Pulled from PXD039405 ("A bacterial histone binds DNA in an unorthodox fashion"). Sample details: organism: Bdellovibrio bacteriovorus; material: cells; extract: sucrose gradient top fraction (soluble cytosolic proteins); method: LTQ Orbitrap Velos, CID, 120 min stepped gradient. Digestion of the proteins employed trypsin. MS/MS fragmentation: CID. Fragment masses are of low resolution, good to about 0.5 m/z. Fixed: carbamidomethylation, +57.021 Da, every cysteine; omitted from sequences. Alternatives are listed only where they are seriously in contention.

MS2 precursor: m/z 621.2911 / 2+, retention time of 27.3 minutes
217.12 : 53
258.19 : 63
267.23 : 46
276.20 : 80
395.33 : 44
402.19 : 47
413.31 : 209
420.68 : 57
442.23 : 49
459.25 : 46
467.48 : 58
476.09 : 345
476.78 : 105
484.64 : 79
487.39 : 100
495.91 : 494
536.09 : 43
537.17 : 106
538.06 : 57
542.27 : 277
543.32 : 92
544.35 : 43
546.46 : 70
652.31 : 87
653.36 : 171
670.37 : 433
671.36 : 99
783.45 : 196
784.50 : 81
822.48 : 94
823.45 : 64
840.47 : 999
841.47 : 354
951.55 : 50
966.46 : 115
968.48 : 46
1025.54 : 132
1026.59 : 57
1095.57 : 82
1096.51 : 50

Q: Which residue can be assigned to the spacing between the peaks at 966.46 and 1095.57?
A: The observed gap, 129.11, agrees with the residue mass of glutamate (E), 129.04.

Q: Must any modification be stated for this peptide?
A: None.

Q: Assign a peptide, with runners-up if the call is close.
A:
1. DTGQGLQEHEK	confident

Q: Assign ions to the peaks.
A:
217.12 → b2
258.19 → y2-H2O
276.20 → y2
395.33 → y3-H2O
402.19 → b4
413.31 → y3
420.68 → y7 2+
442.23 → b5-NH3
459.25 → b5
542.27 → y4
543.32 → y4 13C
652.31 → y5-H2O
653.36 → y5-NH3
670.37 → y5
671.36 → y5 13C
783.45 → y6
784.50 → y6 13C
822.48 → y7-H2O
840.47 → y7
841.47 → y7 13C
951.55 → y8-NH3
966.46 → b9
968.48 → y8
1025.54 → y9
1026.59 → y9 13C
1095.57 → b10
1096.51 → b10 13C

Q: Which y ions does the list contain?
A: y2, y3, y4, y5, y6, y7, y8 and y9.

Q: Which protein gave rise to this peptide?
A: Sensory/regulatory protein RpfC (B9G79_01855, A0A1Z3N4I9, Bdellovibrio bacteriovorus), residues 513 to 523.

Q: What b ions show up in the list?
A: b2, b4, b5, b9 and b10.